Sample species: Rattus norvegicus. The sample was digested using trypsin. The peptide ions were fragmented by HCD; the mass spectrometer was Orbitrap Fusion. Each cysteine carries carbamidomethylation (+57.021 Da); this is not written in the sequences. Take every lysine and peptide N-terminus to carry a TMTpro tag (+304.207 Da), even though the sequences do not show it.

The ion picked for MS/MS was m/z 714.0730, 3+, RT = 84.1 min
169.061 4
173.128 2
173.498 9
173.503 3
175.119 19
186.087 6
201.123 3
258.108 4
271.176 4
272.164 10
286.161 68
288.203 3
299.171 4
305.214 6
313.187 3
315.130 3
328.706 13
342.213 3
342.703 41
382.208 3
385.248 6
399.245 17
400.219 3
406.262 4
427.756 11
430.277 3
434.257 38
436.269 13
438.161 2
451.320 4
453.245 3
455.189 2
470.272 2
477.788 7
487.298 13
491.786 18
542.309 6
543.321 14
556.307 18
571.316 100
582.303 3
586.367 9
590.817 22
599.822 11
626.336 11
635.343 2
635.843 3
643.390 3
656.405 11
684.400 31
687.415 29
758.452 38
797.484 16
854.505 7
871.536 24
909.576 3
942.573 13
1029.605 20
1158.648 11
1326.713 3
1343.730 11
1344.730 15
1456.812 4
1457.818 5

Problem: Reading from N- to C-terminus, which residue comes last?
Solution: It is arginine (R).

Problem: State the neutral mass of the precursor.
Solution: Subtract 1.00728 from the m/z and multiply the result by 3: 2139.197 Da.

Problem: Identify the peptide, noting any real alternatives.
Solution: EHIIGQESAIATVGAAIR, 99%

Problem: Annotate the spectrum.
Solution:
mz,ion
173.128,internal-TV-CO
175.119,y1
186.087,internal-GQ
201.123,internal-TV
258.108,internal-QE
271.176,y2-NH3
286.161,b2++
288.203,y2
299.171,internal-IGQ
305.214,whole tag
313.187,internal-GAAI
315.130,internal-GQE
342.213,y3-NH3
342.703,b3++
399.245,b4++
406.262,a1
427.756,b5++
430.277,y4
434.257,b1
436.269,y9++
470.272,y5-NH3
487.298,y5
491.786,b6++
543.321,a2
556.307,b7++
571.316,b2
586.367,y6
590.817,b8-H2O++
599.822,b8++
626.336,b9-H2O++
635.343,b9++
635.843,b9++ isotope
656.405,a3
684.400,b3
687.415,y7
758.452,y8
797.484,b4
854.505,b5
871.536,y9
942.573,y10
1029.605,y11
1158.648,y12
1343.730,y14
1344.730,y14 isotope
1456.812,y15
1457.818,y15 isotope

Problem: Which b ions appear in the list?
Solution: b1, b2, b3, b4, b5, b6, b7, b8 and b9.

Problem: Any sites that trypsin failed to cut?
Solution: No missed sites.

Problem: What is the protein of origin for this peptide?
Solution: RCG39494, isoform CRA_b (rCG_39494, A6I6V5), residues 144 to 161 (other genes whose proteins hold it: 1).

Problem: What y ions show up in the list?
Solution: y1, y2, y4, y5, y6, y7, y8, y9, y10, y11, y12, y14 and y15.